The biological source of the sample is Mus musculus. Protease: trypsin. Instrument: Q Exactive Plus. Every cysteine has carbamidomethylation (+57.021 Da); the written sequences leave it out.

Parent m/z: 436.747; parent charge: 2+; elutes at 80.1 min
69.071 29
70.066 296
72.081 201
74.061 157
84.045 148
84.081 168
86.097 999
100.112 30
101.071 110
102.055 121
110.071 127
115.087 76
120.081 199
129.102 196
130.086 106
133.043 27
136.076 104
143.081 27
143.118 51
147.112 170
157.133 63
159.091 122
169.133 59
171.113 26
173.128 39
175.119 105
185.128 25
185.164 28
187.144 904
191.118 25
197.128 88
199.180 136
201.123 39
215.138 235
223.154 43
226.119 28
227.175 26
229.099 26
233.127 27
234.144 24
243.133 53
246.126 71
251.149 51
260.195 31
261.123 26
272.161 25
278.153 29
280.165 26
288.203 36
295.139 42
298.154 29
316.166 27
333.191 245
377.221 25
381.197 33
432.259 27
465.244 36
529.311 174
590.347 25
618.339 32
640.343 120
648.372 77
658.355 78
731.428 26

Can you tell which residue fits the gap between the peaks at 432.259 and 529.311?
A difference of 97.052 is observed; it matches proline (P), residue mass 97.053.

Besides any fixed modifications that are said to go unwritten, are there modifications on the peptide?
No, nothing to report.

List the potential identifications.
TLEPVWK
Confidence: very strong
Not ruled out: -

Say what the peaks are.
147.112 y1; 333.191 y2; 432.259 y3; 529.311 y4; 658.355 y5; 215.138 b2; 129.102 y1-H2O; 130.086 y1-NH3; 316.166 y2-NH3; 640.343 y5-H2O; 377.221 y6-H2O^2; 197.128 b2-H2O; 74.061 a1; 187.144 a2; 243.133 int LE; 70.066 imm P; 72.081 imm V; 84.045 imm E-H2O; 84.081 imm K-NH3; 86.097 imm L/I; 102.055 imm E; 159.091 imm W

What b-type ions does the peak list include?
b2.

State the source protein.
Rab11 family-interacting protein 2 (Rab11fip2, G3XA57), residues 55 to 61.

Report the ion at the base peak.
The ion imm L/I gives the peak at m/z 86.097; it corresponds to the immonium ion of leucine or isoleucine.

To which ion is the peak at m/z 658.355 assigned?
The peak at m/z 658.355 comes from y5, that is, the last 5 residues (EPVWK), charge 1+.